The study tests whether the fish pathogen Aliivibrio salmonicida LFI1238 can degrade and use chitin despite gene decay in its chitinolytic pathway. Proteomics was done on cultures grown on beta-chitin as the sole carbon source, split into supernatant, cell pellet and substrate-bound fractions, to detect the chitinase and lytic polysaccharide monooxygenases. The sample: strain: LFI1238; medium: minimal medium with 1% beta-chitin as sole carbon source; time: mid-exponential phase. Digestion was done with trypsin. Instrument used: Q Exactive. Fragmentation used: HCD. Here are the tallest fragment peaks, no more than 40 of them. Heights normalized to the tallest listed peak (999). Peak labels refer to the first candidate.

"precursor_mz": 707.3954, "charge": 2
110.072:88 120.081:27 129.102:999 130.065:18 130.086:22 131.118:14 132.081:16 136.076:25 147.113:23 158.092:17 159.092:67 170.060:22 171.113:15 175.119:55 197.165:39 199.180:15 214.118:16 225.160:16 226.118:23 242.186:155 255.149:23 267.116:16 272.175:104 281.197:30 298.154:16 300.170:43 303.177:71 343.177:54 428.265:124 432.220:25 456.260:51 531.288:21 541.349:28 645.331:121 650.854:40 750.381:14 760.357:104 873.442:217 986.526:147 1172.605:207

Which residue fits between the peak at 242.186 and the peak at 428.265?
Subtraction gives 186.079, which matches the residue mass of tryptophan (W) (186.079).

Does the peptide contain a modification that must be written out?
No, there is none to report.

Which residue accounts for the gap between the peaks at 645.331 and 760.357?
Taking the difference yields 115.026, in agreement with aspartate (D), residue mass 115.027.

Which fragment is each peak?
| m/z | ion |
|---|---|
| 175.12 | y1 |
| 303.18 | y3 |
| 432.22 | y4 |
| 531.29 | y5 |
| 645.33 | y6 |
| 760.36 | y7 |
| 873.44 | y8 |
| 986.53 | y9 |
| 1172.61 | y10 |
| 650.85 | y11²⁺ |
| 242.19 | b2 |
| 428.27 | b3 |
| 541.35 | b4 |
| 158.09 | y1-NH3 |
| 225.16 | b2-NH3 |
| 214.12 | int(NV) |
| 272.18 | int(WI-CO) |
| 300.17 | int(WI) |
| 159.09 | Imm-W |

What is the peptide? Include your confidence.
1. IKWILDNVEGAR (confidence 0.99)